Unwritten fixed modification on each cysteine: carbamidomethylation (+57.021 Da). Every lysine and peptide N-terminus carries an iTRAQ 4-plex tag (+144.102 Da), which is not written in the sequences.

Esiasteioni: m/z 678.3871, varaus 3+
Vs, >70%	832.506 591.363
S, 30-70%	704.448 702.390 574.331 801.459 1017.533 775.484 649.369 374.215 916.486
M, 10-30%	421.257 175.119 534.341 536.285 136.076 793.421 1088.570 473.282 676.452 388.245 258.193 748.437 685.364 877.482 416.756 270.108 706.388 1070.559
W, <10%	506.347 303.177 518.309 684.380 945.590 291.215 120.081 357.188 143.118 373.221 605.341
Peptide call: LYIGLAGLATDVQTVAQR
Probability correct: 0.99
Chemical formula: C88[13C]3H153N24[15N]O27; Share of listed intensity explained: 80%; Protein: Proteasome subunit beta type-3 (Psmb3, Q9R1P1); Protein positions: 49-66; Observed mass: 2032.139 Da
Annotated peaks:
175.12 y1
303.18 y2
374.22 y3
473.28 y4
574.33 y5
702.39 y6
801.46 y7
916.49 y8
1017.53 y9
1088.57 y10
258.19 b1
421.26 b2
534.34 b3
591.36 b4
704.45 b5
775.48 b6
832.51 b7
945.59 b8
357.19 y3-NH3
684.38 y6-H2O
685.36 y6-NH3
1070.56 y10-H2O
506.35 a3
676.45 a5
136.08 Y immonium

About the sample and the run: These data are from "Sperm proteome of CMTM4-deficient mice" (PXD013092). Derived from Mus musculus. Recorded for this sample: material: sperm; itraq mix: Cmtm4 knockout and wild type. Proteolysis: trypsin. Which instrument? Q Exactive.